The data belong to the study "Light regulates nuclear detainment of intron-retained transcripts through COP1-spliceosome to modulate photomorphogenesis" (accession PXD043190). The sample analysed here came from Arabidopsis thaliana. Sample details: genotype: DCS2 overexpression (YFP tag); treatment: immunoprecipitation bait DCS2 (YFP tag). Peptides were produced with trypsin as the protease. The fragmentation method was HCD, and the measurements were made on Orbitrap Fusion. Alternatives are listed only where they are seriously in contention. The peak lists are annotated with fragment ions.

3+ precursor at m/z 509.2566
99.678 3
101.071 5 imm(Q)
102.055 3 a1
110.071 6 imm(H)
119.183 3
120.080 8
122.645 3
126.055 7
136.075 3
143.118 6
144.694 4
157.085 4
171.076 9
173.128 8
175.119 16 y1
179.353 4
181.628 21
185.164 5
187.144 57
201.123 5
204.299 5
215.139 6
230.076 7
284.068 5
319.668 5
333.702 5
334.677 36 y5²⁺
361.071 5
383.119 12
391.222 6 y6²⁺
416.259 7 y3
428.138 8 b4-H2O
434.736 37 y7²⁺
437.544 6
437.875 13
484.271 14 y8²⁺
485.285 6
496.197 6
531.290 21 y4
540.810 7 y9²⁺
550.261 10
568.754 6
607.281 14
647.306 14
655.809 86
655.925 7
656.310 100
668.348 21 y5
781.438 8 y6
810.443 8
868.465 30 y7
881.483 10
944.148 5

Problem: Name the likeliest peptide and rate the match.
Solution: ESDNLVSLHDQIR
Estimated confidence: confident, 99%

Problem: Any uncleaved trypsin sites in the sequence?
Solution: None were missed.

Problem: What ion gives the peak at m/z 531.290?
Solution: That's y4 at m/z 531.290, in other words the last 4 residues (DQIR), charge 1+.

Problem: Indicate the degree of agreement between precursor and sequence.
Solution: The mass error is -3.4 ppm, as the calculated m/z is 509.2584.